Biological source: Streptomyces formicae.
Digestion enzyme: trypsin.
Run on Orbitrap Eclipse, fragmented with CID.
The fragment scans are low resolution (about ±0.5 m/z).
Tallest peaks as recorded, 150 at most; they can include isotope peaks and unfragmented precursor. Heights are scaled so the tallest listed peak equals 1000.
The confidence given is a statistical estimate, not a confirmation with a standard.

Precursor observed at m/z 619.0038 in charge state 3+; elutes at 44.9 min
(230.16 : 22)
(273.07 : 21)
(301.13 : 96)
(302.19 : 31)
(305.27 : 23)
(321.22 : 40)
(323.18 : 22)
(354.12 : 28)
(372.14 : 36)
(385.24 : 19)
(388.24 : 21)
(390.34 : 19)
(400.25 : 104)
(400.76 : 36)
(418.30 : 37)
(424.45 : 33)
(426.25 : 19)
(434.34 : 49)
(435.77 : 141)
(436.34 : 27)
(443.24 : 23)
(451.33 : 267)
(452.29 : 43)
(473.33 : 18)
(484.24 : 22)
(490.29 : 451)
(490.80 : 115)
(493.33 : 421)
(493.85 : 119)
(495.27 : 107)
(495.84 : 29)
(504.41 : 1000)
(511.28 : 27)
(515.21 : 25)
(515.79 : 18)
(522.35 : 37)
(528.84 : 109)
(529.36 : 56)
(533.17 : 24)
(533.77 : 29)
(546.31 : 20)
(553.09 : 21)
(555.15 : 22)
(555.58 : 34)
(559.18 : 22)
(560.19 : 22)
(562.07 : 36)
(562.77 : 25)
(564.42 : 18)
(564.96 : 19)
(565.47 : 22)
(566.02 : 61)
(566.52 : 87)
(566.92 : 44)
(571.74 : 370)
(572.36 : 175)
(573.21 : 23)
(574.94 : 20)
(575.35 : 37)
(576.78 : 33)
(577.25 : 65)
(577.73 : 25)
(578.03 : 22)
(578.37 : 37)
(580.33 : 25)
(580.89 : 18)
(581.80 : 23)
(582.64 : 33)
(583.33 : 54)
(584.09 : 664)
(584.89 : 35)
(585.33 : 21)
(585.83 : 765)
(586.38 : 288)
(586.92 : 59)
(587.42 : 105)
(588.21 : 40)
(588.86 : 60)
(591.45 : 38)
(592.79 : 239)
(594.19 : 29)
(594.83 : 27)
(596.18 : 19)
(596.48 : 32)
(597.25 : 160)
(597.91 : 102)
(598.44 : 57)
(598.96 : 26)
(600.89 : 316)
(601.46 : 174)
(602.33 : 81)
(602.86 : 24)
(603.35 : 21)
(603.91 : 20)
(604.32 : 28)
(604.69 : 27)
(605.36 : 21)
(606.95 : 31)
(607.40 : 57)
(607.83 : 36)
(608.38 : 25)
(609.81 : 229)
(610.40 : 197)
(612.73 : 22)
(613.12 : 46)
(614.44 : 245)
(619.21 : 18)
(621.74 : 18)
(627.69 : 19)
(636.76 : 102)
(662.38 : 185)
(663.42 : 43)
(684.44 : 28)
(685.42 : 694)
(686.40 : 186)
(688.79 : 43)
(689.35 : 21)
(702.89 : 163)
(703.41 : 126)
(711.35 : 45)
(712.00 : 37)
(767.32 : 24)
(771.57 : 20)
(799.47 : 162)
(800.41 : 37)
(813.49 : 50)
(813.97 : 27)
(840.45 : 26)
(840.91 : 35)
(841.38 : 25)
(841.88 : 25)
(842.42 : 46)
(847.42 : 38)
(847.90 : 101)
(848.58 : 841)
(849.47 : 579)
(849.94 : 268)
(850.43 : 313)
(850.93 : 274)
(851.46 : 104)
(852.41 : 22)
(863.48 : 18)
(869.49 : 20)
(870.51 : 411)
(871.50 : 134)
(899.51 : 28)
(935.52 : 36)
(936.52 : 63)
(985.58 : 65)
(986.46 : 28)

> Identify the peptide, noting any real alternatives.
(+304.21)-EVEHAHYAYK(+304.21)
Confidence: near certain

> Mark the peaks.
  504.41 b6++
  848.58 y4
  585.83 b7++
  685.42 y3
  849.47 y4 isotope
  493.33 y5++
  870.51 b5
  451.33 y1
  614.44 y2
  686.40 y3 isotope
  662.38 b3
  799.47 b4
  597.25 y7++
  435.77 b5++
  871.50 b5 isotope
  528.84 y6++
  495.27 b6-H2O++
  400.25 b4++
  985.58 y5
  452.29 y1 isotope
  663.42 b3 isotope
  800.41 b4 isotope
  986.46 y5 isotope